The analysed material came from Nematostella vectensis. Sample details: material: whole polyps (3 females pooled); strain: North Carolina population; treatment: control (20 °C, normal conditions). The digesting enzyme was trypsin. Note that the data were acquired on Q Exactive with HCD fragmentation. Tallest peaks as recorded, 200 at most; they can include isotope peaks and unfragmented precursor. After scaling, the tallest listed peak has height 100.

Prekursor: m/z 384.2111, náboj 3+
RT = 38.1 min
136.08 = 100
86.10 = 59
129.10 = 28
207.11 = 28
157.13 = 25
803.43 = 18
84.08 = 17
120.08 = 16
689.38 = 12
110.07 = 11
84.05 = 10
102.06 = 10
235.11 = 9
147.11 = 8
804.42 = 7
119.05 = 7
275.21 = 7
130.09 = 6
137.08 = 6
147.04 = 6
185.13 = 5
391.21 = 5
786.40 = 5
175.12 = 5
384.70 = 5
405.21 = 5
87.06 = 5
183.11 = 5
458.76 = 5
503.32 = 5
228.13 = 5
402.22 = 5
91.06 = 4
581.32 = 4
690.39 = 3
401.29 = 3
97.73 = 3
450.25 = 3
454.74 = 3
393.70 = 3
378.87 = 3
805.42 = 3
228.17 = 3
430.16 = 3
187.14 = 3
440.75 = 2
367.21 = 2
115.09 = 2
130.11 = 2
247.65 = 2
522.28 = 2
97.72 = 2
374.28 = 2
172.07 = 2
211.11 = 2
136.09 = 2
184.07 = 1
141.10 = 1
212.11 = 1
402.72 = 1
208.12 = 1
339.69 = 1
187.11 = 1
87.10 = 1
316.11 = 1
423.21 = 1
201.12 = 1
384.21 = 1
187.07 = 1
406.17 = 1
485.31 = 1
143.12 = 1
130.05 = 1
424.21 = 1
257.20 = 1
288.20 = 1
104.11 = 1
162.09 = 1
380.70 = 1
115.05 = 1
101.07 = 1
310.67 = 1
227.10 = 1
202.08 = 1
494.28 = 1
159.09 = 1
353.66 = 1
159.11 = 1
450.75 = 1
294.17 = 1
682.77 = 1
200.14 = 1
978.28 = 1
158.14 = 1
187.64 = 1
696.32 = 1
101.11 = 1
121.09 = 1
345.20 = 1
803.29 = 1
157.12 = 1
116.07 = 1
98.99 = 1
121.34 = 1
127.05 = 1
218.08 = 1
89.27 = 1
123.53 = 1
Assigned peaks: 147.11 y1 +K, 275.21 y2 +K, 374.28 y3 +V, 187.64 y3(2+), 503.32 y4 +E, 689.38 y6 +GE, 345.20 y6(2+), 803.43 y7 +N, 402.22 y7(2+), 458.76 y8(2+) +L, 494.28 y9(2+) +A, 235.11 b2 +YA, 129.10 y1-18, 130.09 y1-17, 257.20 y2-18, 485.31 y4-18, 786.40 y7-17, 393.70 y7-17(2+), 450.25 y8-17(2+), 207.11 a2, 384.21 prec(3+), 157.13 int AL-28, 172.07 int NG, 185.13 int AL, 187.07 int GE, 200.14 int LN-28, 228.13 int LN, 228.17 int VK, 316.11 int GEE, 430.16 int NGEE, 84.05 immonium E-18, 84.08 immonium K-17, 86.10 immonium L/I, 87.06 immonium N, 101.11 immonium K, 102.06 immonium E, 136.08 immonium Y, 87.10 immonium L/I+i, 130.11 y1-18+i, 137.08 immonium Y+i, 158.14 int AL-28+i, 208.12 a2+i, 402.72 y7(2+)+i, 450.75 y8-17(2+)+i, 690.39 y6+i
Ranking:
* YALNGEEVKK - 99%
Modifications: none
Calculated monoisotopic mass: 1149.6030 Da
Mass error: +7.4 ppm
Bonds covered: 8 of 9
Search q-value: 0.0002
Source protein: 40S ribosomal protein S4 (NEMVEDRAFT_v1g173646, A7SRV8)
Protein's organism: Nematostella vectensis
Residues whose order the peaks leave open: G5-E6